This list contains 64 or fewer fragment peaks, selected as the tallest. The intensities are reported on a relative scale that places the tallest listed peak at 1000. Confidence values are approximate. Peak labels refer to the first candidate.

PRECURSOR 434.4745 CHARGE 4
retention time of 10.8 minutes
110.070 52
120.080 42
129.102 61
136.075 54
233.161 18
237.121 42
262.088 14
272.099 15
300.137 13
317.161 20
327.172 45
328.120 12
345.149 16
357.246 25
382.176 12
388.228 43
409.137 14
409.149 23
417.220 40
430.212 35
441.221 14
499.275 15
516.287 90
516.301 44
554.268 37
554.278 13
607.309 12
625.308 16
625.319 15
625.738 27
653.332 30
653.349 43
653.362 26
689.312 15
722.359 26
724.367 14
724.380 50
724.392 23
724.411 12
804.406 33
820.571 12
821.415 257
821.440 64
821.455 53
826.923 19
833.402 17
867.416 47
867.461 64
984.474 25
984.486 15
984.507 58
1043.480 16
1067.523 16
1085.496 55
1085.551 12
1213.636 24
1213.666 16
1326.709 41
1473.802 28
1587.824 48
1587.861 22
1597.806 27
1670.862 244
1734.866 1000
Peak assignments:
110.070	immonium H
120.080	immonium F
136.075	immonium Y
262.088	b2
317.161	b5-NH3++
327.172	y5++
388.228	y3
409.149	b3
430.212	precursor-NH3++++
516.287	y4
653.349	y5
722.359	b12-H2O++
724.380	y6
804.406	y7-NH3
821.440	y7
984.507	y8
1067.523	y9-H2O
1085.551	y9
1213.636	y10
1326.709	y11
1473.802	y12
1587.824	y13
1734.866	precursor
Peptide: M(+15.99)NFIKTYPAHQNRV
Confidence in the match: very high, 99%
PTMs: oxidation on M1
Calculated monoisotopic mass: 1733.8672 Da
Mass error: +1.0 ppm
Matched intensity: 56%
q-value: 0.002
Species: Homo sapiens
Precursor neutral mass: 1733.869 Da
Residues the ladder does not order: N12-V14

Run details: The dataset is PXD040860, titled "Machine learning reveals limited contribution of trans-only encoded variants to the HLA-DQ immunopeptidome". Sampled organism(s): Homo sapiens. Sample details: run type: fraction series; strain: IHW09084; material: HLA-homozygous B lymphoblastoid cells; medium: RPMI with 15% fetal bovine serum and sodium pyruvate; extract: HLA-DQ-bound peptides (SPVL3 antibody affinity eluate); fraction: RP-HPLC fraction 19. The peptides under study were measured in the absence of a protease digestion step. Instrument of acquisition: TripleTOF 5600.